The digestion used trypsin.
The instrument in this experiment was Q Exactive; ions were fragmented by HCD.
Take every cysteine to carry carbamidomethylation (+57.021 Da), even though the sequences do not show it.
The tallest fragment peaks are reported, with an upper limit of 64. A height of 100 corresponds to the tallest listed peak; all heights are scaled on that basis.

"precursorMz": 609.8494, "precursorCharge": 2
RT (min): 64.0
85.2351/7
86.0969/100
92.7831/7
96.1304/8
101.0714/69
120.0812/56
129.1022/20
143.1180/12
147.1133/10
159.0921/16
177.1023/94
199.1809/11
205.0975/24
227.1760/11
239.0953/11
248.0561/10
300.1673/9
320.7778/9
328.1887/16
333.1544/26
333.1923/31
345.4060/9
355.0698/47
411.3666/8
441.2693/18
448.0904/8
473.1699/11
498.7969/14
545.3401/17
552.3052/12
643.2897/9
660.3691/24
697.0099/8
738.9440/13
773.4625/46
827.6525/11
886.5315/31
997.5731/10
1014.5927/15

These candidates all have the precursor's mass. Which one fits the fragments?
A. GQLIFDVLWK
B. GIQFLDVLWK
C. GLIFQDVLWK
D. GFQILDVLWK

D. Series b and y, matched ions: 4 for A, 5 for B, 4 for C and 9 for D.

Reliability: 0.99
Fragment assignments: 147.1133 y1 | 333.1923 y2 | 545.3401 y4 | 660.3691 y5 | 773.4625 y6 | 886.5315 y7 | 1014.5927 y8 | 205.0975 b2 | 333.1544 b3 | 129.1022 y1-H2O | 997.5731 y8-NH3 | 498.7969 y8-H2O^2 | 177.1023 a2 | 199.1809 internal IL-CO | 227.1760 internal IL | 300.1673 internal LW | 441.2693 internal ILDV | 86.0969 immonium L/I | 101.0714 immonium Q | 120.0812 immonium F | 159.0921 immonium W